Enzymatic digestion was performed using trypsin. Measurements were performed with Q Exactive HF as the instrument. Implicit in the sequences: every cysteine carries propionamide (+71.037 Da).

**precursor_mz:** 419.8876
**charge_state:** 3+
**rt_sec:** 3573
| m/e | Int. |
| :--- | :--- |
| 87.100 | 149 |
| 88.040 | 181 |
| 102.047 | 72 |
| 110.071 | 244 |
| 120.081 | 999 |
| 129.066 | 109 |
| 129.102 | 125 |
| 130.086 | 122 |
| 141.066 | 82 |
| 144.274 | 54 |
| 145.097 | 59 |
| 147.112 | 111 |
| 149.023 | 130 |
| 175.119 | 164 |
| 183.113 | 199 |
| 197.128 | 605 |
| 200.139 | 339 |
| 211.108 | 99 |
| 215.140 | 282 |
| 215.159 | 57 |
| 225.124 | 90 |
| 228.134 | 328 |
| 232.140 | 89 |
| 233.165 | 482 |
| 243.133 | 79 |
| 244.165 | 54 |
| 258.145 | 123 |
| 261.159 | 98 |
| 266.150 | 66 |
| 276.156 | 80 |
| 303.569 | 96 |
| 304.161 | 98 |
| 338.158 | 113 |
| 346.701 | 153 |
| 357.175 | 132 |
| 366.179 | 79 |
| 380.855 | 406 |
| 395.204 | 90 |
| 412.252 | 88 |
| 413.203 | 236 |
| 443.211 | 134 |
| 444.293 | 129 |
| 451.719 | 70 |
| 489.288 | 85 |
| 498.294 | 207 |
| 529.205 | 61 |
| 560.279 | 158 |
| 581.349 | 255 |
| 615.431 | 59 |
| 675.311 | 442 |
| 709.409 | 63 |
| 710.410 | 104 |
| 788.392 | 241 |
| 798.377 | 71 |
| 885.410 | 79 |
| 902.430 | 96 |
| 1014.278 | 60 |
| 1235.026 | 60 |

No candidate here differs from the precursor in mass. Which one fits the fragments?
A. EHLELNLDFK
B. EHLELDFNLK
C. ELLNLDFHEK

C, that is, ELLNLDFHEK. The number of matched b and y ions is 1 for A, 2 for B and 9 for C.

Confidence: high
Labelled peaks:
imm F: 120.081
y5+: 675.311
a2+: 215.140
imm H: 110.071
y6+: 788.392
imm D: 88.040
y4+: 560.279
y7-NH3++: 443.211
y1-H2O+: 129.102
y2-H2O+: 258.145
y1-NH3+: 130.086
y5++: 338.158
y1+: 147.112
y7+: 902.430
y3-H2O+: 395.204
b2-H2O+: 225.124
y2+: 276.156
b2+: 243.133
y7-NH3+: 885.410
y7++: 451.719
int. DFHE: 529.205